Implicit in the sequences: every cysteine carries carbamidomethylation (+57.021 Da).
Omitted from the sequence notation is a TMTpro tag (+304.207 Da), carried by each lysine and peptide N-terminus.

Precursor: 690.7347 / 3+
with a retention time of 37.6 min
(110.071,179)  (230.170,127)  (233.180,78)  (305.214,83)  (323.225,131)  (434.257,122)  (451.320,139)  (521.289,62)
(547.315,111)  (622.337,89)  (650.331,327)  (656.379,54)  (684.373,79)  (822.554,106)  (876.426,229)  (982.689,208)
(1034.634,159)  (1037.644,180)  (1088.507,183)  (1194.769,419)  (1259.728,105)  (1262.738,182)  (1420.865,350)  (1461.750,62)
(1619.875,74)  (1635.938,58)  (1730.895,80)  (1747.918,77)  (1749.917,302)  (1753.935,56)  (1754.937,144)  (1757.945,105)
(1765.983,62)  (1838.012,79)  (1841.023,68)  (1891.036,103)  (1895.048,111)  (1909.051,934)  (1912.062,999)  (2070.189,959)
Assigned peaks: prec at 2070.189, y5 at 1194.769, y7 at 1420.865, b3 at 650.331, b5 at 876.426, y3 at 982.689, b7 at 1088.507, y1 at 451.320, b1 at 434.257, a3 at 622.337, tag ion at 305.214, b9 at 1619.875, b2 at 521.289
Candidates, best first:
1) ESEPEPDVKK, high, 99%
Mods: only the fixed ones
Calculated monoisotopic mass: 2069.1826 Da
Precursor error: -0.2 ppm
Matched intensity: 41%
Observed mass: 2069.182 Da

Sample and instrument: Sample source (organism): Rattus norvegicus. Sample details: material: hippocampus; time: aged (70 weeks old at start); tmt mix: ethanol gavage and water gavage rats; fraction: 17. The proteins had been digested by trypsin. Tandem mass spectra were obtained on Q Exactive HF.